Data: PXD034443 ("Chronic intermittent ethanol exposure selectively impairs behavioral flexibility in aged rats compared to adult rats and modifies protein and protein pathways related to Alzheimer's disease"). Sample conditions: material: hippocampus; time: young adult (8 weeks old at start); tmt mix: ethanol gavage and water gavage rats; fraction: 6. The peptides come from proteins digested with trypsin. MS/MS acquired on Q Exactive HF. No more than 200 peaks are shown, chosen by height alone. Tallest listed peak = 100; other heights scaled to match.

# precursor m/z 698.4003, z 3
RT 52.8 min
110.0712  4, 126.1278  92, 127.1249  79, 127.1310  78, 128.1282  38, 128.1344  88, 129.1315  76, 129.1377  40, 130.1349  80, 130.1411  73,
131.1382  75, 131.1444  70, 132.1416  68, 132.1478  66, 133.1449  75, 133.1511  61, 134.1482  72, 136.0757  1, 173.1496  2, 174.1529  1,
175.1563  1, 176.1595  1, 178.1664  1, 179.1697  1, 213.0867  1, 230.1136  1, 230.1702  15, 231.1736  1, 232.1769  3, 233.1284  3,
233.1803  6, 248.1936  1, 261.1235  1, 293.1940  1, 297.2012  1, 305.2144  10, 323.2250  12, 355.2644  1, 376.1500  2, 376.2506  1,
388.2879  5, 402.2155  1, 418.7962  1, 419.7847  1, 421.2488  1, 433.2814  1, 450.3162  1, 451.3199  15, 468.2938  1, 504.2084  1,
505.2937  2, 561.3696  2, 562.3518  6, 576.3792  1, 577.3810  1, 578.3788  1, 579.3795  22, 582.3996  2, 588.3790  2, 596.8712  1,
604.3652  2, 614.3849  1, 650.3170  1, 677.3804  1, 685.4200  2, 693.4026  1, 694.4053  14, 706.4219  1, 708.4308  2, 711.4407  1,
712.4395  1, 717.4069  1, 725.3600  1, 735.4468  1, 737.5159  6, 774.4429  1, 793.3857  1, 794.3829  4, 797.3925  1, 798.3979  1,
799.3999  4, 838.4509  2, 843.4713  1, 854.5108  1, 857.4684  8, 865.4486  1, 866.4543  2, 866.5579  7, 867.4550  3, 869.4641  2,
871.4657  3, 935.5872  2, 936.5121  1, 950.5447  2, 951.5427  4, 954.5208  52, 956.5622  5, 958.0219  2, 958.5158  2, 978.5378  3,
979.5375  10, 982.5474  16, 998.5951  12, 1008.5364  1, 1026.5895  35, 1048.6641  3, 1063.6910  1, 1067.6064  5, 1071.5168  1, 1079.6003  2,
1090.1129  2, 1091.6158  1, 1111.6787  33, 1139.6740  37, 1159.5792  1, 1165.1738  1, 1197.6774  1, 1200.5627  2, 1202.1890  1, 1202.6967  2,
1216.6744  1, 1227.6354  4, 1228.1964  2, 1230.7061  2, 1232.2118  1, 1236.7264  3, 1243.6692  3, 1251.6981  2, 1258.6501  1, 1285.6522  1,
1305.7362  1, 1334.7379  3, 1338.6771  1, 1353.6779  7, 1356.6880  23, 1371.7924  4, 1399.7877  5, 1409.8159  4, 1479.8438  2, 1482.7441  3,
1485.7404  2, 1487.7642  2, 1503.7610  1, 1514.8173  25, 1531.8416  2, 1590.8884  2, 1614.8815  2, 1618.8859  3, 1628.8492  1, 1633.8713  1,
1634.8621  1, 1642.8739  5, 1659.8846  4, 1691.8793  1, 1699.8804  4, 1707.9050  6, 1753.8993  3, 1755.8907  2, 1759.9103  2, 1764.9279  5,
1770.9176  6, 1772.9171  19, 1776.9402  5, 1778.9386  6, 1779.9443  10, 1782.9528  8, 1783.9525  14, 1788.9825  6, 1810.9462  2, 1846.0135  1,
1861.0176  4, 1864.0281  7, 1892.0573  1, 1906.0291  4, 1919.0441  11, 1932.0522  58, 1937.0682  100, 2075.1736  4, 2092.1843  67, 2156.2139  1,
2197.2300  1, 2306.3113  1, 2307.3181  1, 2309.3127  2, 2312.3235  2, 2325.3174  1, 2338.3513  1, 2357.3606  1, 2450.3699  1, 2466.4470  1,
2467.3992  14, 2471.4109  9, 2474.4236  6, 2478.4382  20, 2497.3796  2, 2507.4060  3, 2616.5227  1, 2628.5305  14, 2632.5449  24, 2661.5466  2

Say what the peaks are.
mz,ion
126.1278,reporter ion
127.1249,reporter ion
127.1310,reporter ion
128.1282,reporter ion
128.1344,reporter ion
129.1315,reporter ion
129.1377,reporter ion
130.1349,reporter ion
130.1411,reporter ion
131.1382,reporter ion
131.1444,reporter ion
132.1416,reporter ion
132.1478,reporter ion
133.1449,reporter ion
133.1511,reporter ion
134.1482,reporter ion
136.0757,immonium Y
305.2144,tag ion
376.1500,int PYD
451.3199,y1
504.2084,int PYDQ
561.3696,y2-H2O
562.3518,y2-NH3
579.3795,y2
677.3804,y3-NH3
694.4053,y3
737.5159,b1
857.4684,y4
866.5579,b2
936.5121,y5-H2O
954.5208,y5
998.5951,a3
1026.5895,b3
1067.6064,y6
1111.6787,a4
1139.6740,b4
1227.6354,y7
1236.7264,b5
1338.6771,y8-H2O
1356.6880,y8
1371.7924,a6
1399.7877,b6
1514.8173,b7
1614.8815,a8
1642.8739,b8

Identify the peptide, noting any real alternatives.
#1 [+304.2071]-K[+304.2071]EC[+57.0215]LPYDQK[+304.2071], probability 99%

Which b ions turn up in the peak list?
b1, b2, b3, b4, b5, b6, b7 and b8.

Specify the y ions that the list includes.
y1, y2, y3, y4, y5, y6, y7 and y8.

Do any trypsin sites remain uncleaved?
After K1; 1 in total.